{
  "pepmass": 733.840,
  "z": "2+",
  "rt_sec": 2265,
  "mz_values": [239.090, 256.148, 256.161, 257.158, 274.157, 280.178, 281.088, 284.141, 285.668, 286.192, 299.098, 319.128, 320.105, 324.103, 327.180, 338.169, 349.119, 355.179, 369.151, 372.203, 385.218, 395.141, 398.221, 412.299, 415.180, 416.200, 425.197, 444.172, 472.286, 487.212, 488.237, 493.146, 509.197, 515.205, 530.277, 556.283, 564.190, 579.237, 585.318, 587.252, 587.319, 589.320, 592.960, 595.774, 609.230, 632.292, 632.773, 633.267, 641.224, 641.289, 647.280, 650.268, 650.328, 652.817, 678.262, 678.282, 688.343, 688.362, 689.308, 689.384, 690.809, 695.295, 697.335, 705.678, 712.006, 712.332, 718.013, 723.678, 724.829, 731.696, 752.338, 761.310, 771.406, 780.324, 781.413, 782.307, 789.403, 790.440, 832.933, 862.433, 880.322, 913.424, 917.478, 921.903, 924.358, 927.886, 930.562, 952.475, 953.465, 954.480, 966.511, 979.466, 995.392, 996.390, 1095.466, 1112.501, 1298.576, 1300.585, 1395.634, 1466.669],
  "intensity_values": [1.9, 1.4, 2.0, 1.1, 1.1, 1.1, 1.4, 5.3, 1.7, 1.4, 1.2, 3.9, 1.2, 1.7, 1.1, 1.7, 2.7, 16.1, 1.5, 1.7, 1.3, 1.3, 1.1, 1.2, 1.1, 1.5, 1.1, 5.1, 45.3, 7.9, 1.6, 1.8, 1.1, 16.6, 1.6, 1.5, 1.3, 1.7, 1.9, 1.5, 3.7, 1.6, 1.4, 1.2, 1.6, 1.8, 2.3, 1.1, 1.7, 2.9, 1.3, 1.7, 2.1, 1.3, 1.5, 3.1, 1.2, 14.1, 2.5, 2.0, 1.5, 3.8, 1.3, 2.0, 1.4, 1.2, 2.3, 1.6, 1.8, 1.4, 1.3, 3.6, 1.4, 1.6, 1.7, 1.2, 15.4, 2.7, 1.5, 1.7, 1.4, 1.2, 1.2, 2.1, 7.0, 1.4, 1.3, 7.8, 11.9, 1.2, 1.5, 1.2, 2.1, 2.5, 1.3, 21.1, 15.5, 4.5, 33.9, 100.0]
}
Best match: APWC(cam)YTTDPTVR, probability 99%
Elemental formula: C65H95N17O20S; Theoretical neutral mass: 1465.6660 Da; Explained intensity: 71%; Bond coverage: 8 of 11; Observed mass: 1465.665 Da
Assignments: 472.29 y4 | 587.32 y5 | 688.36 y6 | 789.40 y7 | 952.48 y8 | 1112.50 y9 | 1298.58 y10 | 1395.63 y11 | 355.18 b3 | 515.21 b4 | 678.26 b5 | 995.39 b8 | 257.16 y2-NH3 | 771.41 y7-H2O | 1095.47 y9-NH3 | 641.29 y10-NH3(2+) | 689.31 y11-H2O(2+) | 761.31 b6-H2O | 327.18 a3 | 487.21 a4 | 724.83 precursor-H2O(2+) | 1466.67 precursor | 284.14 PW internal | 324.10 C(cam)Y internal | 415.18 TTDP internal | 444.17 PWC(cam) internal | 996.39 b8 13C

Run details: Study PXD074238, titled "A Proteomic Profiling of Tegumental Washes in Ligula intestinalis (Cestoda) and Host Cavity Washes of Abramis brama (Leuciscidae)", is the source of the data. Sample conditions: extract: PBS wash with protease inhibitors. The proteins had been digested by trypsin. These spectra were measured on timsTOF Pro.